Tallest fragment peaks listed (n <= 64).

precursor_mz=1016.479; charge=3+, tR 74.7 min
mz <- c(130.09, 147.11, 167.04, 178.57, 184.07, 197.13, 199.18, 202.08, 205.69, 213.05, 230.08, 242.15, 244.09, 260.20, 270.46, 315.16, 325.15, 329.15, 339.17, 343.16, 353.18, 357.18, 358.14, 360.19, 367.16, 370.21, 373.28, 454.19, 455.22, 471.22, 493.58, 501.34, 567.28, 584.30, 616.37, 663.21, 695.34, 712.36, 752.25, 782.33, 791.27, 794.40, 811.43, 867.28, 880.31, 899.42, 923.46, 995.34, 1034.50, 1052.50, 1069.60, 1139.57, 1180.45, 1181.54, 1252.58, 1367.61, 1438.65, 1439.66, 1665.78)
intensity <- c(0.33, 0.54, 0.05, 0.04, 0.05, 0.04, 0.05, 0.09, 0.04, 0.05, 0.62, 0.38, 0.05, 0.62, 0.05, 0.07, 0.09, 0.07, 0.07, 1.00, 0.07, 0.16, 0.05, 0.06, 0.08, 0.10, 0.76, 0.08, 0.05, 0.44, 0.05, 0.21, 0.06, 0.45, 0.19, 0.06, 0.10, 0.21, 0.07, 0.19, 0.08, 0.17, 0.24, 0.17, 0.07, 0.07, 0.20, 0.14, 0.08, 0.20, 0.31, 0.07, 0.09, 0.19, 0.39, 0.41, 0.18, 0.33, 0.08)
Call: NDLQLQVQAEQDNLADAEERC(+47.98)DQLIK, strong, 85%; or another sequence or form, very weak, 15%
Mods: trioxidation on C21
Molecular formula: C123H203N37O51S
Monoisotopic mass: 3046.4149 Da
Bond coverage: 19 of 25
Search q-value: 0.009
Protein match: Myosin-7 (Myh7, Q91Z83)
Location: 885-910
Organism: Mus musculus
Peaks accounted for:
130.09  y1-NH3
147.11  y1
202.08  a2
213.05  b2-NH3
230.08  b2
242.15  int(LQ)
244.09  int(QD)
260.20  y2
315.16  a3
325.15  b3-H2O
329.15  int(QAE)
343.16  b3
357.18  int(DLQ)
358.14  int(QDN)
370.21  int(QLQ)
373.28  y3
454.19  b4-NH3
471.22  b4
501.34  y4
567.28  b5-NH3
584.30  b5
616.37  y5
695.34  b6-NH3
712.36  b6
794.40  b7-NH3
811.43  b7
923.46  y7
1034.50  y8-H2O
1052.50  y8
1139.57  b10
1181.54  y9
1252.58  y10
1367.61  y11
1438.65  y12
1665.78  y14

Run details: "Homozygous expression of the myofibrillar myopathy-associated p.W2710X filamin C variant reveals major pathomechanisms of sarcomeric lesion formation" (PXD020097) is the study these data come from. The origin of the sample is Mus musculus. Experimental condition: material: soleus muscle fiber sarcoplasm, laser-microdissected; extract: tryptic digest. The protease here was trypsin. Tandem mass spectra were obtained on Q Exactive.